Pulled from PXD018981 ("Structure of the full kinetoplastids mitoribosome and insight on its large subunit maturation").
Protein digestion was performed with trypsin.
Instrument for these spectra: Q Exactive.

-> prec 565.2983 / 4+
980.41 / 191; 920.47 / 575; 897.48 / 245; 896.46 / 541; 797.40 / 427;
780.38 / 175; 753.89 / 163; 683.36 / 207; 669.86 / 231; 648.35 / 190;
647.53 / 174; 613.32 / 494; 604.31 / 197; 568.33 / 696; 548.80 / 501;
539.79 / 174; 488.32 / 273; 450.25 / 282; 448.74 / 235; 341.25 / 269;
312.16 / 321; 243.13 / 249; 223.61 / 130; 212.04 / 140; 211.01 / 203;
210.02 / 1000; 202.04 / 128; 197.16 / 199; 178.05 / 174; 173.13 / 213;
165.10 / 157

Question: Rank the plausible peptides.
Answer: KVLFC(+57.02)SGQIESIVNDHRQK, 99%

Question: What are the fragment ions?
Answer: 243.13 int IE, 341.25 b3, 448.74 y7++, 488.32 b4, 539.79 y9-H2O++, 548.80 y9++, 568.33 y4, 604.31 y10-H2O++, 613.32 y10++, 648.35 b5, 669.86 y11++, 683.36 y5, 753.89 y13-NH3++, 780.38 y6-NH3, 797.40 y6, 896.46 y7, 920.47 b8

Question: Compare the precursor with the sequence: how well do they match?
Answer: The deviation from the calculated m/z of 565.2982 is +0.2 ppm.

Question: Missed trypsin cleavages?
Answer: Count: 2. Location: after K1 and R17.